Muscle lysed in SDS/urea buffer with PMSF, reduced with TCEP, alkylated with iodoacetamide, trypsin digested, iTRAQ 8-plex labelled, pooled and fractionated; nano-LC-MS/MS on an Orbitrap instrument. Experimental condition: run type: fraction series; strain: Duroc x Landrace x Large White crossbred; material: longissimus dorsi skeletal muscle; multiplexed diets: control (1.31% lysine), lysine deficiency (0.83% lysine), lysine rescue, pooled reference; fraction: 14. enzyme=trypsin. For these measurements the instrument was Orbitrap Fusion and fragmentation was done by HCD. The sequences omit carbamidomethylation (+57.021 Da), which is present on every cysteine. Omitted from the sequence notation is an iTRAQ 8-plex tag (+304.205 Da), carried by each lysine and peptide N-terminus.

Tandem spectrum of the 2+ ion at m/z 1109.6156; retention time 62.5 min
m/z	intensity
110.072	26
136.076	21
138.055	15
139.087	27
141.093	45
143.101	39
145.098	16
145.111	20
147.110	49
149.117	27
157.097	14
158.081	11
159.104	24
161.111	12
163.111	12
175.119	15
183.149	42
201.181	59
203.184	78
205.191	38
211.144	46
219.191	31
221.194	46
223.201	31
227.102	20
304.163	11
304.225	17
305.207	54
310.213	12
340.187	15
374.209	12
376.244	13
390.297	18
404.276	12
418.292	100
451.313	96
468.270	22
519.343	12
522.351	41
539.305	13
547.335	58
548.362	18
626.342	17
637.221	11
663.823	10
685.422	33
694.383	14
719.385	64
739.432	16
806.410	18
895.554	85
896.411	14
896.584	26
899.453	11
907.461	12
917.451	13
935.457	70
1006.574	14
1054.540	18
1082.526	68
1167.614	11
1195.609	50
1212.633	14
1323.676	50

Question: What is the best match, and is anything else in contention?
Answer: LEGDSEFLQPLYAK 99%

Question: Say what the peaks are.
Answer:
418.292	b1
451.313	y1
895.554	y5
935.457	b6
1082.526	b7
719.385	b4
547.335	b2
1195.609	b8
1323.676	b9
211.144	internal PL
183.149	internal PL-CO
522.351	y2
685.422	y3
136.076	imm Y
806.410	b5
390.297	a1
1006.574	y6-NH3
917.451	b6-H2O
907.461	a6
519.343	a2
1167.614	a8

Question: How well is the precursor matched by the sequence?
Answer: Taking 1109.6144 as the calculated m/z, the error equals +1.1 ppm.

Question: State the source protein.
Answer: Sarcoglycan delta (A0A8D0RKJ9), residues 78 to 91; it is shared, with other genes numbering 5.

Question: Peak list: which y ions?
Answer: y1, y2, y3 and y5.

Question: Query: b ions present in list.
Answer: b1, b2, b4, b5, b6, b7, b8 and b9.